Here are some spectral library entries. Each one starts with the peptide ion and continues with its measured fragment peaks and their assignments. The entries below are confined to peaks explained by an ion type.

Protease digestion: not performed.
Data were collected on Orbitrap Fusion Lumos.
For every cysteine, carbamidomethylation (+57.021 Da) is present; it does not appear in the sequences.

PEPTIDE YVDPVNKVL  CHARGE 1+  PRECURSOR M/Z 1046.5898
136.075 <52>[immonium Y] 235.143 <30>[a(2)] 263.138 <15>[b(2)] 311.170 <69>[internal PVN] 312.154 <40>[internal VDP]
342.212 <56>[internal VNK] 359.265 <21>[y(3)] 378.164 <60>[b(3)] 426.198 <36>[internal DPVN] 439.265 <100>[internal PVNK]
473.307 <18>[y(4)] 475.218 <36>[b(4)] 538.334 <95>[internal PVNKV] 546.292 <12>[a(5)] 574.288 <33>[b(5)]
652.400 <24>[y(6)-17] 669.430 <39>[y(6)] 671.303 <13>[b(6)-17] 688.329 <19>[b(6)] 799.399 <21>[b(7)-17]
816.422 <13>[b(7)] 897.483 <20>[b(8)-18] 898.463 <23>[b(8)-17] 915.490 <50>[b(8)] 1029.556 <10>[precursor-17]
Chance of being right: 99%

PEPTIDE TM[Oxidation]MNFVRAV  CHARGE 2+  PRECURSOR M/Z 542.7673
120.080 <2>[immonium F] 185.091 <6>[b(2)-64] 231.079 <2>[b(2)-18] 249.089 <18>[b(2)] 345.223 <8>[y(3)]
380.129 <2>[b(3)] 393.157 <1>[internal MNF] 444.291 <9>[y(4)] 494.172 <2>[b(4)] 591.359 <15>[y(5)]
641.236 <1>[b(5)] 688.377 <3>[y(6)-17] 705.402 <34>[y(6)] 819.414 <3>[y(7)-17] 832.408 <1>[b(7)-64]
836.442 <100>[y(7)] 896.408 <3>[b(7)] 919.479 <7>[y(8)-64] 967.441 <2>[b(8)] 983.476 <8>[y(8)]
1084.525 <2>[precursor]
Chance of being right: 99%